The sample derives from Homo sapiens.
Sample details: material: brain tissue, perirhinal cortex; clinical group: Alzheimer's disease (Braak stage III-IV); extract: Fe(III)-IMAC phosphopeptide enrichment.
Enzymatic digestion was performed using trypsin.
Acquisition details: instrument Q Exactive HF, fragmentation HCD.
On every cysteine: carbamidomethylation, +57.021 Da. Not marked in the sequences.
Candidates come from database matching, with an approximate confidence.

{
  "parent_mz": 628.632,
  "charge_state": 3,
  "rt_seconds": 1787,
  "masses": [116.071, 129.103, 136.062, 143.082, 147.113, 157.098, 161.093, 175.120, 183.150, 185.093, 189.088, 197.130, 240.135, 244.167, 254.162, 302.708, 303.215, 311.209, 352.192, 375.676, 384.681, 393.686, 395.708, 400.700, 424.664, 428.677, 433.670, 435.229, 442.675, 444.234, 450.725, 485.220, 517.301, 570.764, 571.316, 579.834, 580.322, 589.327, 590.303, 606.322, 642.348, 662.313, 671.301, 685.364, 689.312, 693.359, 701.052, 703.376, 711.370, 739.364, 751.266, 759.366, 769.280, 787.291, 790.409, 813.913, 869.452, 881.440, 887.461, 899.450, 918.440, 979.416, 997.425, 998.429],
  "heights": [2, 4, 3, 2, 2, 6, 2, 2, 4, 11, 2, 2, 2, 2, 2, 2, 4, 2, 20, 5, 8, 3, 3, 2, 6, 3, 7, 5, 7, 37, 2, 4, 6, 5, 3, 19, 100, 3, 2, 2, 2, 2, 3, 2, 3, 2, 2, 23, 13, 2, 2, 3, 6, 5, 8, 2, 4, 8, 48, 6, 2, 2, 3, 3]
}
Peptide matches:
* TSSKESS[Phospho]PIPSPTSDRK, 0.55
* TSS[Phospho]KESSPIPSPTSDRK, 0.20
* TSSKES[Phospho]SPIPSPTSDRK, 0.15
The peaks do not settle the modification site.
Source protein: Spectrin beta chain, non-erythrocytic 1 (SPTBN1, Q01082)
Taxon: Homo sapiens
Observed mass: 1882.874 Da
Peak labels under the best match: [(129.10, "y1-H2O"), (147.11, "y1"), (157.10, "int. PS-CO"), (161.09, "a2"), (185.09, "int. PS"), (189.09, "b2"), (303.22, "y2"), (352.19, "y6++"), (393.69, "b8-H3PO4++"), (395.71, "y7++"), (433.67, "b8-H2O++"), (435.23, "y8-H2O++"), (442.68, "b8++"), (444.23, "y8++"), (606.32, "y5"), (685.36, "y6-H2O"), (689.31, "b7-H3PO4"), (703.38, "y6"), (769.28, "b7-H2O"), (787.29, "b7"), (790.41, "y7"), (869.45, "y8-H2O"), (887.46, "y8"), (899.45, "b9-H3PO4"), (979.42, "b9-H2O"), (997.43, "b9"), (998.43, "b9 M+1")]